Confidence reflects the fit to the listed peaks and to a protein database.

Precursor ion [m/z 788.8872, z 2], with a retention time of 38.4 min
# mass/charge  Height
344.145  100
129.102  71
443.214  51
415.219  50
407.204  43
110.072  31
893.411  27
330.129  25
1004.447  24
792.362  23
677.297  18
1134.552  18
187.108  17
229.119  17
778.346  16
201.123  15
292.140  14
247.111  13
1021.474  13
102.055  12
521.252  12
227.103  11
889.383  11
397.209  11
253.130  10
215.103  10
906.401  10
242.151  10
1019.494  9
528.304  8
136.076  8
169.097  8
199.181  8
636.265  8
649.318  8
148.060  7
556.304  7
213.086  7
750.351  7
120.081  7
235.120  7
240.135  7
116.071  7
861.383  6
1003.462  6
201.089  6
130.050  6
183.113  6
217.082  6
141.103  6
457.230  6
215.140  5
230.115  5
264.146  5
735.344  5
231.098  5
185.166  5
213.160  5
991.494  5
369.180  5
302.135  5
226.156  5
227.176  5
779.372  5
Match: LDDVIQTGVDNPGHP (0.99)
PTMs: none; Elemental formula: C67H105N19O25; Theoretical neutral mass: 1575.7529 Da; Precursor error: +4.4 ppm; Matched intensity: 60%; Backbone bonds with an ion: 11 of 14; Source protein: creatine kinase (C7ASM1)
Fragment matches: {"imm. H": 110.072, "y(1)": 116.071, "int VI-CO": 185.166, "int DV-CO": 187.108, "a(2)": 201.123, "int VI": 213.160, "int DV": 215.103, "b(2)": 229.119, "int QT": 230.115, "y(2)-H2O": 235.120, "int IQ": 242.151, "y(2)": 253.130, "y(3)-H2O": 292.140, "int DDV": 330.129, "b(3)": 344.145, "y(4)": 407.204, "a(4)": 415.219, "b(4)": 443.214, "y(5)": 521.252, "y(7)": 735.344, "y(8)": 792.362, "y(9)": 893.411, "y(10)-H2O": 1003.462, "y(10)-NH3": 1004.447, "y(10)": 1021.474, "y(11)": 1134.552}

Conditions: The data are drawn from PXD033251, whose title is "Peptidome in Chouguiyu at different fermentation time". Derived from Siniperca chuatsi. Fish homogenised in 0.01 M HCl, ethanol precipitation of protein, desalting, lyophilisation, Oasis HLB and MCX cleanup; Easy-nLC 1200 C18 90 min gradient, Q Exactive HF-X positive mode, m/z 350-1500, data-dependent top-20 MS/MS. The samples were not digested with a protease. For these spectra the fragmentation method was HCD.